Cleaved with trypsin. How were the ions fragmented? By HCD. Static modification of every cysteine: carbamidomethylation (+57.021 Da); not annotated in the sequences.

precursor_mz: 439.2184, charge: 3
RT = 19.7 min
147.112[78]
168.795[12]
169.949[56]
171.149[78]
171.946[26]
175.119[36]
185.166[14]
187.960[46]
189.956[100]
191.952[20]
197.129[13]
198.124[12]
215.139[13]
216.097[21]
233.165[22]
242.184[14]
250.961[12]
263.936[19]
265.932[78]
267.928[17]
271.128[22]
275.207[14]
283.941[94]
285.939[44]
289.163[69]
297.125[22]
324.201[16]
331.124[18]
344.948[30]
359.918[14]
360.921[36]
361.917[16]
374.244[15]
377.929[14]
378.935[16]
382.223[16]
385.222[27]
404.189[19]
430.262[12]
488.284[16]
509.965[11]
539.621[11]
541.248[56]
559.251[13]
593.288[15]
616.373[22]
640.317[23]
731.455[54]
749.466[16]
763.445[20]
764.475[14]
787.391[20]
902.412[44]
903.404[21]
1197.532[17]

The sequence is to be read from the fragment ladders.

The precursor ion (m/z 439.2184, charge 3+) has a neutral mass of 1314.633 Da.

Here is the y series, read from the C-terminus and starting from water plus a proton (19.018):
y1 175.119: +156.101 = R
y2 289.163: +114.044 = N
y3 404.189: +115.026 = D
y4 541.248: +137.059 = H
y5 640.317: +99.069 = V
y6 787.391: +147.074 = F
y7 902.412: +115.021 = D
Whole peptide (MH+) minus the last y ion: 413.23 = an unassigned stretch

These steps get as far as <413.23>DFVHDNR, leaving the gaps open.

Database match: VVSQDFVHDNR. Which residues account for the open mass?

413.23: VVSQ, 413.227 by calculation
Whole peptide: calculated 1314.632 Da, measured 1314.633.

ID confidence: 99%
Interpreted peaks:
171.149,a_2
175.119,y_1
271.128,y_4²⁺
289.163,y_2
331.124,internal SQD
404.189,y_3
541.248,y_4
559.251,y_9²⁺
640.317,y_5
787.391,y_6
902.412,y_7